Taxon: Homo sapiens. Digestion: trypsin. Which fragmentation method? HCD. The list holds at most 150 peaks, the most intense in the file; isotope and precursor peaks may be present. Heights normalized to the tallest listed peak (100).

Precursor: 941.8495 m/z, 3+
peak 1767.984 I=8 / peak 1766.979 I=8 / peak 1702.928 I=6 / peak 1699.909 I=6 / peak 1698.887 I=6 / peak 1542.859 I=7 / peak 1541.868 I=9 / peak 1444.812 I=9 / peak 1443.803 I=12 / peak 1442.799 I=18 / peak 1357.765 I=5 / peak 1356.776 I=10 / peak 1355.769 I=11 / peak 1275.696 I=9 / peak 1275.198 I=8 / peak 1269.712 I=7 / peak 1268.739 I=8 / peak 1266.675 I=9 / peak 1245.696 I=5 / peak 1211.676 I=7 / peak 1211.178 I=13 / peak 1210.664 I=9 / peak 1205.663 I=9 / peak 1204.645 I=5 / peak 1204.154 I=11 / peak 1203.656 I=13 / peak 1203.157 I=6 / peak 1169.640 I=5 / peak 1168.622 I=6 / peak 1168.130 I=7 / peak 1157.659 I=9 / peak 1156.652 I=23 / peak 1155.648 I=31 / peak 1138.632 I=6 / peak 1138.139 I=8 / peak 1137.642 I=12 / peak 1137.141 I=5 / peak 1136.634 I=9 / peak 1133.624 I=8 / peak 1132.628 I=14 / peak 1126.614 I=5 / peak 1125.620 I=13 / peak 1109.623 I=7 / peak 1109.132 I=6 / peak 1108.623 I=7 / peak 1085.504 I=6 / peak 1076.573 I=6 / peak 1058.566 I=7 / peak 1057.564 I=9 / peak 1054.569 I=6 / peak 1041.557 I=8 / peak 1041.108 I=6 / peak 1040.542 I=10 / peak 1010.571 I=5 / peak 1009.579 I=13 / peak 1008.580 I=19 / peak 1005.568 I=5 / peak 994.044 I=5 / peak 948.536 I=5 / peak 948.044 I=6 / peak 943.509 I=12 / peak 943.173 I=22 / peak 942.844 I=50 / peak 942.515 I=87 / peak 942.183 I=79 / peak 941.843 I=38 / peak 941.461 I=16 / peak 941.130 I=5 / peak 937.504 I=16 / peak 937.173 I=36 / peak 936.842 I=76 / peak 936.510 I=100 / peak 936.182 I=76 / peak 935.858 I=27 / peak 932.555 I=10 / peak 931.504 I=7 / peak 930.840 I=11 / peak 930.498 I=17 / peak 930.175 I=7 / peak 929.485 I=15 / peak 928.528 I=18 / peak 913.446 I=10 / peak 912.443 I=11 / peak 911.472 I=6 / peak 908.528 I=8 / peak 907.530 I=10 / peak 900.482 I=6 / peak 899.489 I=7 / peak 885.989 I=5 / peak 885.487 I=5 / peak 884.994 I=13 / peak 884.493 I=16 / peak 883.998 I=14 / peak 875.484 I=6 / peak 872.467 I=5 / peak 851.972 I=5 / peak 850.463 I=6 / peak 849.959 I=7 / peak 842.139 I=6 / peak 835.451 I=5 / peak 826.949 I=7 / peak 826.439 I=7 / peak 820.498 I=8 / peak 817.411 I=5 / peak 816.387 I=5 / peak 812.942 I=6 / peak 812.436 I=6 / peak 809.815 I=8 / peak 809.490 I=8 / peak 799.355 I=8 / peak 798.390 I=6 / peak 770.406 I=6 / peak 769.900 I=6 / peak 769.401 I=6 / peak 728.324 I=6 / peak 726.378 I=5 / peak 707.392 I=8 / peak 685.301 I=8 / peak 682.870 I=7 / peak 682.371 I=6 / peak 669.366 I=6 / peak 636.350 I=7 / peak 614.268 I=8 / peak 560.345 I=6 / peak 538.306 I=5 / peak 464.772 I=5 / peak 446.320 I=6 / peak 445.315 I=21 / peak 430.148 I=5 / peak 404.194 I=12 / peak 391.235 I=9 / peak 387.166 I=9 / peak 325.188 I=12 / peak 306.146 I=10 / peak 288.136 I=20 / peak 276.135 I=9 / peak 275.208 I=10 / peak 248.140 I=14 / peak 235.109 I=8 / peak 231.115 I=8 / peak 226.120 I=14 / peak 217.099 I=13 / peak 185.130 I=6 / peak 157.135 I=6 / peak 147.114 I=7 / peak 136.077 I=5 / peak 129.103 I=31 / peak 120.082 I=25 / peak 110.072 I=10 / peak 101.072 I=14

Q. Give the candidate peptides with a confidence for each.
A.
* QFQFGHALKPQVSSIFTSFLDGLKK, probability 99%

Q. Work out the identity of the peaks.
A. 936.510 precursor-NH3+++ isotope | 936.842 precursor-NH3+++ 2nd isotope | 936.182 precursor-NH3+++ | 937.173 precursor-NH3+++ 3rd isotope | 129.103 y1-H2O+ | 1155.648 y10+ | 935.858 precursor-H2O+++ | 120.082 immonium F | 1156.652 y10+ isotope | 445.315 y4+ | 1008.580 y9+ | 1442.799 y13+ | 884.493 y16++ isotope | 929.485 b8+ | 101.072 a1+ | 883.998 y16++ | 226.120 internal PQ | 248.140 a2+ | 217.099 internal SF-H2O | 884.994 y16++ 2nd isotope | 1009.579 y9+ isotope | 404.194 b3+ | 1137.642 y10-H2O+ | 1443.803 y13+ isotope | 325.188 internal PQV | 912.443 b8-NH3+ | 1355.769 y12+ | 1040.542 b9-NH3+ | 275.208 y2+ | 907.530 y8+ | 1356.776 y12+ isotope | 913.446 b8-NH3+ isotope | 110.072 immonium H | 1444.812 y13+ 2nd isotope | 1057.564 b9+ | 1266.675 b23-NH3++ | 1210.664 y22++ | 1157.659 y10+ 2nd isotope | 387.166 b3-NH3+ | 276.135 b2+ | 1541.868 y14+ | 1766.979 y16+ | 908.528 y8+ isotope | 1268.739 y11+ | 820.498 y7+ | 799.355 b7-NH3+ | 1767.984 y16+ isotope | 235.109 internal SF | 899.489 b16-H2O++ | 1542.859 y14+ isotope | 682.870 b12-NH3++ | 826.439 b15-NH3++ | 1108.623 y20++ | 1058.566 b9+ isotope | 147.114 y1+ | 728.324 b6-NH3+ | 769.900 b14-NH3++ | 911.472 b8-H2O+ | 875.484 y16-NH3++ | 560.345 y5+ | 1109.132 y20++ isotope | 770.406 b14-NH3++ isotope | 157.135 internal AL-CO | 769.401 b14-H2O++ | 446.320 y4+ isotope | 185.130 internal AL | 682.371 b12-H2O++ | 948.044 y17++ | 816.387 b7+ | 726.378 b13-NH3++

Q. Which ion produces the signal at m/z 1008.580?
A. m/z 1008.580, ion y9+, the last 9 residues (TSFLDGLKK), charge 1+.

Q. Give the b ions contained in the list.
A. b2, b3, b7, b8 and b9.

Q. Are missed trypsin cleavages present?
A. Missed cleavages: 1; C-terminal to K24.

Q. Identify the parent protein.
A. Alkyldihydroxyacetonephosphate synthase, peroxisomal (AGPS, O00116), residues 425 to 449.